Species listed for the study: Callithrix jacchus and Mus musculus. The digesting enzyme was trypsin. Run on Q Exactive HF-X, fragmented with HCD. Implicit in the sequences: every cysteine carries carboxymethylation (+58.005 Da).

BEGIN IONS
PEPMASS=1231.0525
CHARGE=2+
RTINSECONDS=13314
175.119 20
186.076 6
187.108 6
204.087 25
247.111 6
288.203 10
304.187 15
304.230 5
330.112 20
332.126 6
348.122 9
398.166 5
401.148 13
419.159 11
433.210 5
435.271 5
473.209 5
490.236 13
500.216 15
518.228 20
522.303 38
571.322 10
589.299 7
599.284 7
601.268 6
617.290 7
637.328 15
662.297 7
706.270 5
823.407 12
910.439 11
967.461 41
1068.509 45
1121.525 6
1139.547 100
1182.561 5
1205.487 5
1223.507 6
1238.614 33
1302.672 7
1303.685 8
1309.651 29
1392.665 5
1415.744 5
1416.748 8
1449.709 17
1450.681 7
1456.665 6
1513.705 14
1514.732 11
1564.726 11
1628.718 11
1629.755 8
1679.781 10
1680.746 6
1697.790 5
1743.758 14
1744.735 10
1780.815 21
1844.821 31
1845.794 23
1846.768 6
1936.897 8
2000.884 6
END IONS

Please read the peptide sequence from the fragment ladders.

The precursor at m/z 1231.0525, charge 2+, has a neutral mass of 2460.090 Da.

y series, C-terminal residue first, counted from water plus a proton (19.018):
y1 175.119: +156.101 = R
y2 288.203: +113.084 = L/I
y3 435.271: +147.068 = F
y4 522.303: +87.032 = S
y5 637.328: +115.025 = D
y6 823.407: +186.079 = W
y7 910.439: +87.032 = S
y8 967.461: +57.022 = G
y9 1068.509: +101.048 = T
y10 1139.547: +71.038 = A
y11 1238.614: +99.067 = V
y12 1309.651: +71.037 = A
y14 1513.705: +204.054 = a gap consistent with G + M(+15.99)
y15 1628.718: +115.013 = D
y16 1743.758: +115.040 = D
y17 1844.821: +101.063 = T
What remains between the final y ion and the whole peptide (MH+)? 616.28 = a gap (residues unknown)

Reading the b ions from the N-terminus, with a proton (1.007) as the start:
b2 187.108: +186.101 = a gap consistent with S + V
b3 348.122: +161.014 = C(+58.01)
b5 518.228: +170.106 = a gap consistent with A + V, or G + L/I
b6 617.290: +99.062 = V

Together the steps give [186.101]C[170.106]VTDD[204.054]AVATGSWDSFLR, with each open stretch written as its mass. Any L could be I.

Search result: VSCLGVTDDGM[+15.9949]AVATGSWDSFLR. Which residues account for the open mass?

VS accounts for the 186.101 gap (calc. 186.100).
LG accounts for the 170.106 gap (calc. 170.106).
GM[+15.9949] accounts for the 204.054 gap (calc. 204.057).
Whole peptide: calculated 2460.094 Da, measured 2460.090.

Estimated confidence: 99%
Fragment matches: [(175.119, "y1"), (187.108, "b2"), (288.203, "y2"), (330.112, "b3-H2O"), (332.126, "int. CLG"), (348.122, "b3"), (419.159, "int. SCLG"), (435.271, "y3"), (500.216, "b5-H2O"), (518.228, "b5"), (522.303, "y4"), (589.299, "a6"), (599.284, "b6-H2O"), (617.290, "b6"), (637.328, "y5"), (823.407, "y6"), (910.439, "y7"), (967.461, "y8"), (1068.509, "y9"), (1121.525, "y10-H2O"), (1139.547, "y10"), (1205.487, "b12-H2O"), (1238.614, "y11"), (1309.651, "y12"), (1449.709, "y14-CH4SO"), (1513.705, "y14"), (1564.726, "y15-CH4SO"), (1628.718, "y15"), (1743.758, "y16"), (1780.815, "y17-CH4SO"), (1844.821, "y17"), (1936.897, "y19-CH4SO"), (2000.884, "y19")]